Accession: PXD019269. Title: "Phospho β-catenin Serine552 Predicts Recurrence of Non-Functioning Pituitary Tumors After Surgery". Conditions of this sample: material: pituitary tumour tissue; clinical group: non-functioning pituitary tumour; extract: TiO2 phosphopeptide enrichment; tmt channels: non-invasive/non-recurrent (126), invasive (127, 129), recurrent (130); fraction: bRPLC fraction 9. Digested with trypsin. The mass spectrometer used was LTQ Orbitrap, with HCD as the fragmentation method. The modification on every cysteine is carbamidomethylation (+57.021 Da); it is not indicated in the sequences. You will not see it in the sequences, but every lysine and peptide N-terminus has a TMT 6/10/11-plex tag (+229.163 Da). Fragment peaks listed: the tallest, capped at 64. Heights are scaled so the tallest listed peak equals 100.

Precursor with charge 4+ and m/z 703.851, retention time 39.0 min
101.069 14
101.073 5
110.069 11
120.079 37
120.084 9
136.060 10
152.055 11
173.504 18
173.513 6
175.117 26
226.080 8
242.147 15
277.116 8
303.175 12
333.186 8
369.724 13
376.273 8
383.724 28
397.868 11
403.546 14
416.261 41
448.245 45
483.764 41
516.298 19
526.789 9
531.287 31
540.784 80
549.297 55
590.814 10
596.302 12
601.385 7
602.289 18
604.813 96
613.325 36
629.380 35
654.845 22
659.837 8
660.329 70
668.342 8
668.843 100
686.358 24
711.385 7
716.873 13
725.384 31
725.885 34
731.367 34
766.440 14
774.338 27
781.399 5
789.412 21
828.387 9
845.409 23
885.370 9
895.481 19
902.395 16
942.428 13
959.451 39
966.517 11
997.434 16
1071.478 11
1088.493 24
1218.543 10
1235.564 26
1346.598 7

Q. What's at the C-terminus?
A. Arginine [R].

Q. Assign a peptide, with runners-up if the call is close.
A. GTQLHEANQQLQFENNAEDLQR (prob. 99%)

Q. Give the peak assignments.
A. 101.069 = imm. Q, 110.069 = imm. H, 120.079 = imm. F, 175.117 = y1, 242.147 = int. QL, 277.116 = int. FE, 303.175 = y2, 383.724 = b5++, 416.261 = y3, 448.245 = b6++, 483.764 = b7++, 516.298 = b3, 531.287 = y4, 540.784 = b8++, 596.302 = b9-NH3++, 601.385 = a4, 604.813 = b9++, 629.380 = b4, 659.837 = b10-H2O++, 660.329 = y5, 668.843 = b10++, 716.873 = b11-NH3++, 725.384 = b11++, 725.885 = b11++ M+1, 731.367 = y6, 766.440 = b5, 789.412 = b12++, 828.387 = y7-NH3, 845.409 = y7, 895.481 = b6, 942.428 = y8-NH3, 959.451 = y8, 966.517 = b7, 1071.478 = y9-NH3, 1088.493 = y9, 1218.543 = y10-NH3, 1235.564 = y10, 1346.598 = y11-NH3